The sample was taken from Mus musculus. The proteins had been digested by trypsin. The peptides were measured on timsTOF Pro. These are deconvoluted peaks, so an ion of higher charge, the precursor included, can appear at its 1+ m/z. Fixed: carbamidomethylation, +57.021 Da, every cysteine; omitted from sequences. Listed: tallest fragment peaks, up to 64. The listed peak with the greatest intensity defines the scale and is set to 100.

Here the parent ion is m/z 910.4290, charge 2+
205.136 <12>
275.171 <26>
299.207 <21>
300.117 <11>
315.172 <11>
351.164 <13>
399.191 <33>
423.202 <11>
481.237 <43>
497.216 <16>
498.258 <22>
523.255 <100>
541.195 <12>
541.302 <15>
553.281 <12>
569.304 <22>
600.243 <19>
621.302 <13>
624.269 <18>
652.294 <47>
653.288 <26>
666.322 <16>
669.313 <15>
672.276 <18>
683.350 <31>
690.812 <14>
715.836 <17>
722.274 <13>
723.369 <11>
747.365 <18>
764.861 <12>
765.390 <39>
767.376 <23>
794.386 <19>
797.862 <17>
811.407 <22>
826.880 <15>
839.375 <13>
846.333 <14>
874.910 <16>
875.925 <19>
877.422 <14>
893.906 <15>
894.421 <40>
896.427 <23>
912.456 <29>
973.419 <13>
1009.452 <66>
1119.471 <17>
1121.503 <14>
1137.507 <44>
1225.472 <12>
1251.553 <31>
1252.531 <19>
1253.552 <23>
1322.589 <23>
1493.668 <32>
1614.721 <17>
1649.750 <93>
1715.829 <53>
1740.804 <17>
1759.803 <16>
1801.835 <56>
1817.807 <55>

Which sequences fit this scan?
AVGVGNANQDELETM(ox)AGK (confident, 99%)

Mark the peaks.
  275.171 y3
  523.255 y5
  652.294 y6
  765.390 y7
  894.421 y8
  1009.452 y9
  1137.507 y10
  1251.553 y11
  1322.589 y12
  1493.668 y14
  1649.750 y16
  874.910 y17 2+
  569.304 b7
  683.350 b8
  811.407 b9
  747.365 y7-H2O
  653.288 y12-NH3 2+
  481.237 b6-NH3
  666.322 b8-NH3
  794.386 b9-NH3

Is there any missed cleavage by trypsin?
No missed sites.

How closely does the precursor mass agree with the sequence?
Theoretical m/z = 910.4282, thus error = +0.9 ppm.

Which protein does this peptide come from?
Collagen alpha-5(VI) chain (Col6a5, A6H584), residues 982 to 999.